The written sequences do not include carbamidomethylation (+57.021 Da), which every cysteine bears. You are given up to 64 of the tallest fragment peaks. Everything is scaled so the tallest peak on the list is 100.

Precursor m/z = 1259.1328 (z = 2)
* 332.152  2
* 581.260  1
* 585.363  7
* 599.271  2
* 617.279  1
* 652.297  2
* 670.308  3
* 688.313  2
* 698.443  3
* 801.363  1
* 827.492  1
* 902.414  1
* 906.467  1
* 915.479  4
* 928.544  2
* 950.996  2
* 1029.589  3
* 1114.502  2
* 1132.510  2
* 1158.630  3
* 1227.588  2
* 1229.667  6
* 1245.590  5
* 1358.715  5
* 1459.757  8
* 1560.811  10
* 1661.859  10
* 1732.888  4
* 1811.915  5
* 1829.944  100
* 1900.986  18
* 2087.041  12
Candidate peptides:
#1 TTEVGEAPATTTEAETTELPEIVK (0.99)
Modifications: none | Elemental formula: C107H177N25O44 | Monoisotopic mass: 2516.2381 Da | Mass error: +5.1 ppm | Intensity explained: 91% | Bond coverage: 16 of 23 | Neutral mass: 2516.251 Da
Annotated peaks:
* 332.152  2 [b3]
* 581.260  1 [n/a]
* 585.363  7 [y5]
* 599.271  2 [b6-H2O]
* 617.279  1 [b6]
* 652.297  2 [n/a]
* 670.308  3 [b7-H2O]
* 688.313  2 [b7]
* 698.443  3 [y6]
* 801.363  1 [n/a]
* 827.492  1 [y7]
* 902.414  1 [n/a]
* 906.467  1 [y17-H2O^2]
* 915.479  4 [y17^2]
* 928.544  2 [y8]
* 950.996  2 [y18^2]
* 1029.589  3 [y9]
* 1114.502  2 [n/a]
* 1132.510  2 [n/a]
* 1158.630  3 [y10]
* 1227.588  2 [n/a]
* 1229.667  6 [y11]
* 1245.590  5 [n/a]
* 1358.715  5 [y12]
* 1459.757  8 [y13]
* 1560.811  10 [y14]
* 1661.859  10 [y15]
* 1732.888  4 [y16]
* 1811.915  5 [n/a]
* 1829.944  100 [y17]
* 1900.986  18 [y18]
* 2087.041  12 [y20]

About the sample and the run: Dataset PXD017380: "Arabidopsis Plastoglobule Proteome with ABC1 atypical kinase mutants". This one is from Arabidopsis thaliana. The protein sample was treated with trypsin for digestion. The mass spectrometer was Q Exactive.